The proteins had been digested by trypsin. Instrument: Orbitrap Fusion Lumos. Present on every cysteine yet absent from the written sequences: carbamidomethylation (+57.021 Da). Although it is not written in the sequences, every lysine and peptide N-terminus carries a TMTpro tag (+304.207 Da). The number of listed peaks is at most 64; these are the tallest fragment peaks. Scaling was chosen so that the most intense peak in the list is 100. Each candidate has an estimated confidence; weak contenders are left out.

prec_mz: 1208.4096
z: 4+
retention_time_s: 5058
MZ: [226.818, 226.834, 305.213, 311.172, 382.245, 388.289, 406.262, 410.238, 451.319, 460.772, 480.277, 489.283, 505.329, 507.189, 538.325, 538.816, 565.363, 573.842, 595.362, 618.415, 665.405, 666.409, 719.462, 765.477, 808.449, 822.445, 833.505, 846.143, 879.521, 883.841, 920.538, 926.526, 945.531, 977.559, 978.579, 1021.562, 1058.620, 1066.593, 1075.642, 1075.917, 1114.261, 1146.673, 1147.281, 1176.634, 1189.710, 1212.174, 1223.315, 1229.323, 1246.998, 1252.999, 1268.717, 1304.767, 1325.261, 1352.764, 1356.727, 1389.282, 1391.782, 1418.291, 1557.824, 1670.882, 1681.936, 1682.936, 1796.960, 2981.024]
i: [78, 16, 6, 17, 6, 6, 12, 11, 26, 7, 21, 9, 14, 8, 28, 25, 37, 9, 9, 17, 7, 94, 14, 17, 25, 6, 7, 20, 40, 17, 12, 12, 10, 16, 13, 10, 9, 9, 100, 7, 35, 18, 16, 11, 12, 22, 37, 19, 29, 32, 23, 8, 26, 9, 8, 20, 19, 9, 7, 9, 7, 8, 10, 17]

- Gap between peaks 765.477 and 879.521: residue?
  The peaks are 114.044 apart, matching asparagine (N) with residue mass 114.043.

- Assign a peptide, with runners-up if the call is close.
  {"TVLTNSGVLYITDDGKHIIQGPMYDVSGTAPVNVTNK": "confident, 99%"}

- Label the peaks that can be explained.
  305.213 -> intact tag, 311.172 -> int PVN, 406.262 -> b1, 410.238 -> int PVNV, 451.319 -> y1, 505.329 -> b2, 507.189 -> int PMYD, 538.325 -> y7++, 565.363 -> y2, 573.842 -> y8++, 618.415 -> b3, 666.409 -> y3, 719.462 -> b4, 765.477 -> y4, 808.449 -> b17+++, 833.505 -> b5, 846.143 -> b18+++, 879.521 -> y5, 883.841 -> b19+++, 920.538 -> b6, 926.526 -> b20+++, 945.531 -> b21+++, 977.559 -> b7, 978.579 -> y6, 1021.562 -> b23+++, 1058.620 -> b8-H2O, 1075.642 -> y7, 1075.917 -> b24+++, 1114.261 -> b25+++, 1146.673 -> y8, 1147.281 -> b26+++, 1189.710 -> b9, 1212.174 -> b17++, 1268.717 -> b18++, 1325.261 -> b19++, 1352.764 -> b10, 1389.282 -> b20++, 1391.782 -> y11, 1670.882 -> b25++, 1681.936 -> b13, 1682.936 -> b13 isotope, 1796.960 -> b14

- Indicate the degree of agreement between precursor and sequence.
  Theoretical m/z 1208.4097; mass error 0.0 ppm.

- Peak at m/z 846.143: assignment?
  Assignment for m/z 846.143: b18+++, i.e. the first 18 residues (TVLTNSGVLYITDDGKHI), charge 3+.